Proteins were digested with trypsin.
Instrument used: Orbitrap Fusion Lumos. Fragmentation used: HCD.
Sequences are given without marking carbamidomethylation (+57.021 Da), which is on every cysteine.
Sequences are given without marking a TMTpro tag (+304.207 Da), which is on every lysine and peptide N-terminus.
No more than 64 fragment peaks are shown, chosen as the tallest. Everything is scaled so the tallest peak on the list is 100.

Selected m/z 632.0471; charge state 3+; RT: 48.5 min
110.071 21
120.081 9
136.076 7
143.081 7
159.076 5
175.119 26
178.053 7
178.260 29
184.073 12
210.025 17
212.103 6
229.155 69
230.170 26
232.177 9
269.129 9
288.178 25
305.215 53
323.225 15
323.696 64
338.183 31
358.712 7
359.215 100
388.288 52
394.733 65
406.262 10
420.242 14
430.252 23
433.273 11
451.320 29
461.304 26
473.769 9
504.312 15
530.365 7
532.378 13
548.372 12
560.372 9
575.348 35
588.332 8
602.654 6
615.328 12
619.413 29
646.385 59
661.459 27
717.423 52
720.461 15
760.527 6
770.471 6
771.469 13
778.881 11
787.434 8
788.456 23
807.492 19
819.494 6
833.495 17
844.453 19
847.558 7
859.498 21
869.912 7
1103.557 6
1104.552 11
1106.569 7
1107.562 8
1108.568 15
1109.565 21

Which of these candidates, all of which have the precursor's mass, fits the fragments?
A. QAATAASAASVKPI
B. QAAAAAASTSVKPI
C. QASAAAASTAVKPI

Candidate B. A count of matched b and y ions gives 8 for A, 12 for B and 6 for C.

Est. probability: 0.99
Fragment matches:
229.16: y2+
305.22: intact tag
433.27: b1+
504.31: b2+
575.35: b3+
619.41: internal SVK
646.39: b4+
661.46: y3+
717.42: b5+
720.46: internal TSVK
760.53: y4+
788.46: b6+
833.50: b12++
847.56: y5+
859.50: b7+